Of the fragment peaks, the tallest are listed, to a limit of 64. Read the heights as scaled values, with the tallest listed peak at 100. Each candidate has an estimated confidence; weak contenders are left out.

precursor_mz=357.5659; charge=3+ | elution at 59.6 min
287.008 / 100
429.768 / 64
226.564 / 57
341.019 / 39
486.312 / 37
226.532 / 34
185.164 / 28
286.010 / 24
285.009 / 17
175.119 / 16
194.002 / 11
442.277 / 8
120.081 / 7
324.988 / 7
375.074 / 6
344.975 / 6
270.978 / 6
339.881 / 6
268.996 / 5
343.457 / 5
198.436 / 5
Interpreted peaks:
175.119	y1
442.277	y4
429.768	y7++
486.312	y8++
185.164	a2
120.081	immonium F
Putative peptide: VIFRLPGIR
Confidence: 0.50
Other possibilities: VIFRLPGLR [0.50]
Leucine and isoleucine cannot be told apart here.
Measured neutral mass: 1069.676 Da

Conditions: The sample originates from Fomitopsis pinicola. Proteolysis: trypsin. Instrument of acquisition: Orbitrap Exploris 480.